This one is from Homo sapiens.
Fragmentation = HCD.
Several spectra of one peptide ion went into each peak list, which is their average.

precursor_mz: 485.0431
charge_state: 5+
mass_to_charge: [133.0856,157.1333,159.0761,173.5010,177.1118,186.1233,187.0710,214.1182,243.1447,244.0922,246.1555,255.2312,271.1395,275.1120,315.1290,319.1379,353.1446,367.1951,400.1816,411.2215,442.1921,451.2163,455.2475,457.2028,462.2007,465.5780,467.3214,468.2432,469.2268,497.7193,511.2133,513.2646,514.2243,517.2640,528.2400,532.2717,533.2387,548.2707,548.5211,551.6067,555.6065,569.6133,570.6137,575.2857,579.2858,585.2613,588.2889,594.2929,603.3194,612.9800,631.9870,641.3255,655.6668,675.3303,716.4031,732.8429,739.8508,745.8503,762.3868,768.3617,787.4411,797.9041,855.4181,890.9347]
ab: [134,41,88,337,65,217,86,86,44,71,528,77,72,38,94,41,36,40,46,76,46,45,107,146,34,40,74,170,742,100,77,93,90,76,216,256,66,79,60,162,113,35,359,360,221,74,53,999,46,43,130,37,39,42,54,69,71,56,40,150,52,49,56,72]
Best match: NVQDAIADAEQRGEHALKDARN, probability 0.99
Chemical formula: C98H161N35O37
Intensity explained: 38%
Bond coverage: 11 of 21
Protein: Keratin, type II cytoskeletal 2 epidermal (KRT2, P35908)
Protein's organism: Homo sapiens
Order not fixed by the main ion series: N1-V2, Q3-D4, Q11-H15, K18-N22
Peak identities: 603.3194 y5+ | 716.4031 y6+ | 787.4411 y7+ | 465.5780 y12+++ | 762.3868 y13++ | 797.9041 y14++ | 532.2717 y14+++ | 855.4181 y15++ | 570.6137 y15+++ | 890.9347 y16++ | 594.2929 y16+++ | 631.9870 y17+++ | 655.6668 y18+++ | 214.1182 b2+ | 457.2028 b4+ | 528.2400 b5+ | 641.3255 b6+ | 511.2133 b5-NH3+ | 186.1233 a2+ | 315.1290 int. QDA